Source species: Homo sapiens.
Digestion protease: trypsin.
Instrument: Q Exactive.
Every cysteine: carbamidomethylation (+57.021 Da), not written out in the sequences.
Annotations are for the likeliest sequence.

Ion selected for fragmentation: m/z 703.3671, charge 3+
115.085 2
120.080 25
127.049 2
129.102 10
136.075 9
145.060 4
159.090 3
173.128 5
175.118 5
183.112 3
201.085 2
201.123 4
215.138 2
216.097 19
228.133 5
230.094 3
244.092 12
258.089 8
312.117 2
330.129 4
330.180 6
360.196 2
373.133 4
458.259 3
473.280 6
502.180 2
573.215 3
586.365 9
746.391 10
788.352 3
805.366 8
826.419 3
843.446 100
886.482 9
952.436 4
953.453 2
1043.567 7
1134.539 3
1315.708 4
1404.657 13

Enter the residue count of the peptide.
Residue count: 18.

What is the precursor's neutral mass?
Applying (m/z − 1.00728) × 3 yields 2107.079 Da.

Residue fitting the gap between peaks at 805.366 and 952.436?
A residue mass of 147.068, that of phenylalanine (F), matches the observed gap of 147.070.

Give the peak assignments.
[(175.118, "y1+"), (360.196, "y3+"), (473.280, "y4+"), (586.365, "y5+"), (746.391, "y6+"), (843.446, "y7+"), (1043.567, "y9+"), (805.366, "b7+"), (952.436, "b8+"), (826.419, "y7-NH3+"), (788.352, "b7-NH3+"), (1134.539, "b10-H2O+"), (173.128, "LS-CO internal"), (183.112, "LS-H2O internal"), (201.123, "LS internal"), (216.097, "EN-CO internal"), (228.133, "LN internal"), (230.094, "PC-CO internal"), (244.092, "EN internal"), (258.089, "PC internal"), (373.133, "ENE internal"), (120.080, "Imm-F"), (136.075, "Imm-Y")]

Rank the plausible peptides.
YGIENEVFLSLPCILNAR (99%)

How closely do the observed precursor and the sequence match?
The m/z should be 703.3663 in theory, so the error is +1.1 ppm.

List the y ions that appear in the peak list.
y1, y3, y4, y5, y6, y7 and y9.